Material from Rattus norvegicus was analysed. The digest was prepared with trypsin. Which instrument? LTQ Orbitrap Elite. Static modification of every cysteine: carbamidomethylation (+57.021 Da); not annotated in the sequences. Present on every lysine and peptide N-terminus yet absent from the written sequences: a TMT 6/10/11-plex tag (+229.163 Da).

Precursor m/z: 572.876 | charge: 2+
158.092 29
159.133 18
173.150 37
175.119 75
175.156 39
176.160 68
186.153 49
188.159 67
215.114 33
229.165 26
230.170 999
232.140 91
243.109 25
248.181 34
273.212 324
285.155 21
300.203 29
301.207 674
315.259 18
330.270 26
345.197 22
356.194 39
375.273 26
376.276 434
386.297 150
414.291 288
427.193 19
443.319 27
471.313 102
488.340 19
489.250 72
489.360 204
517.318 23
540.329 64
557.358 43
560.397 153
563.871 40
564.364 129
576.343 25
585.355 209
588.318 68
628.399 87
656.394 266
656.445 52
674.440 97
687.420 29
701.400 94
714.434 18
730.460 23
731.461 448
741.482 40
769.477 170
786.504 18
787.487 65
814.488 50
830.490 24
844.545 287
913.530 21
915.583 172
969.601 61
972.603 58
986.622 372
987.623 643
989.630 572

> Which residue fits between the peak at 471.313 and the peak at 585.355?
Delta = 114.042; match: asparagine (N) (residue mass 114.043).

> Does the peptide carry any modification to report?
No, nothing to report.

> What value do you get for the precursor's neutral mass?
1143.737 Da, calculated as (m/z − 1.00728) × 2.

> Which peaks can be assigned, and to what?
{"y1": 376.276, "y2": 489.360, "y3": 560.397, "y4": 674.440, "y5": 731.461, "y6": 844.545, "b1": 301.207, "b2": 414.291, "b3": 471.313, "b4": 585.355, "b5": 656.394, "b6": 769.477, "y5-NH3": 714.434, "a1": 273.212, "a2": 386.297, "a3": 443.319, "a4": 557.358, "a5": 628.399, "a6": 741.482, "prec-H2O^2+": 563.871, "prec-NH3^2+": 564.364, "internal-GNA": 243.109, "internal-IGN": 285.155, "internal-IGNA": 356.194, "intact tag": 230.170}

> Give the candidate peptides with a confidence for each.
AIGNALK
Match confidence: 0.99

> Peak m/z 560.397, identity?
The m/z 560.397 peak is y3, meaning the last 3 residues (ALK), charge 1+.

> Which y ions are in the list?
y1, y2, y3, y4, y5 and y6.

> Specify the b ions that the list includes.
b1, b2, b3, b4, b5 and b6.

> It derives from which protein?
ATP synthase peripheral stalk subunit d, mitochondrial (Atp5pd, P31399), residues 26 to 32; it is shared, with other genes numbering 1.